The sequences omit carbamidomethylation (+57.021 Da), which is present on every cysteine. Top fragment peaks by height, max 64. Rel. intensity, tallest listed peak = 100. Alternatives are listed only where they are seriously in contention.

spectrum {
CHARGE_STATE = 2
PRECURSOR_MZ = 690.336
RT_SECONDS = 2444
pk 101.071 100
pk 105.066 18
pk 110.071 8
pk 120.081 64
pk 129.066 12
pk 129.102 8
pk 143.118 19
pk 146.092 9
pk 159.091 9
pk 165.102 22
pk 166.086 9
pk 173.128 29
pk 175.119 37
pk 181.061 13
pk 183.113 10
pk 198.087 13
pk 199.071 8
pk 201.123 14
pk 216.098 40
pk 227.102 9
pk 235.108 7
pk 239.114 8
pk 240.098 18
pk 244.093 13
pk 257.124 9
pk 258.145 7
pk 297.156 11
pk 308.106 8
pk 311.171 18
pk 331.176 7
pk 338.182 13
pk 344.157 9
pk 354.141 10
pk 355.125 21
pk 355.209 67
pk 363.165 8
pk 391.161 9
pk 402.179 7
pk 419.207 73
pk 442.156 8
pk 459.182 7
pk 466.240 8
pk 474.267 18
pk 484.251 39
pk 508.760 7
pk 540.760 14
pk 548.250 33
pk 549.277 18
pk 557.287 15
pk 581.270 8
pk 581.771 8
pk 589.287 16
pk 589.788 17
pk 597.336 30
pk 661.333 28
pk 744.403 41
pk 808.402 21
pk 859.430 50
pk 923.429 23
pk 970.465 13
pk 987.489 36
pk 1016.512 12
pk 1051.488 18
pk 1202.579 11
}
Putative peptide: ISQQDFIEPM(ox)R
Estimated confidence: secure
Theoretical neutral mass: 1378.6551 Da | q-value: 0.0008
Explained peaks:
175.119 y1
419.207 y3
548.250 y4
661.333 y5
808.402 y6
923.429 y7
1051.488 y8
201.123 b2
355.209 y3-CH4SO
402.179 y3-NH3
484.251 y4-CH4SO
597.336 y5-CH4SO
744.403 y6-CH4SO
859.430 y7-CH4SO
987.489 y8-CH4SO
581.270 y9-H2O++
1202.579 y10-CH4SO
183.113 b2-H2O
311.171 b3-H2O
173.128 a2
344.157 int SQQ
391.161 int QDF
459.182 int SQQD
101.071 immonium Q
120.081 immonium F
581.771 y9-H2O++ 13C

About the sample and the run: Organism(s): Synechococcus elongatus PCC 7942 = FACHB-805. The study examines how thylakoid membranes and photosynthetic complexes are formed in the cyanobacterium Synechococcus elongatus PCC 7942. Thylakoid biogenesis was modulated by light: cultures were grown 14 days under growth light or high light, then the high-light culture was moved to low light for 5 days. Thylakoid membrane proteomes were compared across these stages by label-free quantification. The sample: strain: PCC 7942; material: isolated thylakoid membranes; genotype: wild type; medium: BG11; treatment: growth light (40 µmol photons m-2 s-1); time: 14 days. Protein cleavage by trypsin. The experiment used Q Exactive as its mass spectrometer.